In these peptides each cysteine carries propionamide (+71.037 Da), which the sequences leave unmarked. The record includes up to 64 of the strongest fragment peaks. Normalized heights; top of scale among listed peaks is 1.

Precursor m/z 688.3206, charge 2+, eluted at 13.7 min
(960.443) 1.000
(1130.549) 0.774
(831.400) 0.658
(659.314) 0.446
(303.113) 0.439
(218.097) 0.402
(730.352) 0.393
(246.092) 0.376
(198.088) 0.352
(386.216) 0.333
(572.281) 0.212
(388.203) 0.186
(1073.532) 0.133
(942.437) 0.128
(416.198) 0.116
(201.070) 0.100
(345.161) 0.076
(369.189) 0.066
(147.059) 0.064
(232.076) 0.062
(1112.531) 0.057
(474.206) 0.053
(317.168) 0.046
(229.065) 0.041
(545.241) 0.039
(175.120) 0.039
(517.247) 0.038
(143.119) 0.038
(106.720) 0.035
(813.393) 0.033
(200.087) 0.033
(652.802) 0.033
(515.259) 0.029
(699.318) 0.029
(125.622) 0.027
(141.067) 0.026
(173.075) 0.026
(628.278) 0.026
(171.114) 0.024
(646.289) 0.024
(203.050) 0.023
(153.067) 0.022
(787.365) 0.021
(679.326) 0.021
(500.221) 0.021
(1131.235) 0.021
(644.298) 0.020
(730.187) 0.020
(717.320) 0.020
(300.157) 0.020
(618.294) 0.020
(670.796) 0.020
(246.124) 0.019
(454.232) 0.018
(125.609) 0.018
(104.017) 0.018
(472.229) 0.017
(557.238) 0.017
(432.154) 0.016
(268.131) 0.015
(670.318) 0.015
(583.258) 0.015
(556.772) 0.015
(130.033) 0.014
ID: ACGIETASGEPNR
Confidence: firm
Formula: C54H90N18O22S; Matched intensity: 85%; From protein: Large ribosomal subunit protein uL11 (rplK, A0A1M6LZB5)
Annotation: 960.443 = y9, 1130.549 = y11, 831.400 = y8, 659.314 = y6, 303.113 = b3, 218.097 = a2, 730.352 = y7, 246.092 = b2, 386.216 = y3, 572.281 = y5, 388.203 = a4, 1073.532 = y10, 942.437 = y9-H2O, 416.198 = b4, 345.161 = int CGI, 369.189 = y3-NH3, 232.076 = int CG, 1112.531 = y11-H2O, 474.206 = int CGIE, 545.241 = b5, 175.120 = y1, 517.247 = a5, 143.119 = int GI-CO, 813.393 = y8-H2O, 652.802 = y12 2+, 515.259 = y4, 699.318 = b7-H2O, 628.278 = b6-H2O, 171.114 = int GI, 646.289 = b6, 300.157 = int GIE, 618.294 = a6, 556.772 = y11-H2O 2+

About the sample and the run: The sample was obtained from Desulfofundulus sp. TPOSR. Experimental condition: strain: TPOSR (DSM 110707); genome: GCF_011393055.1; material: cells; treatment: lactate (20 mM) as electron donor; time: mid-exponential phase. The enzyme used for digestion was trypsin. The fragmentation method was HCD, and the measurements were made on Orbitrap Exploris 480.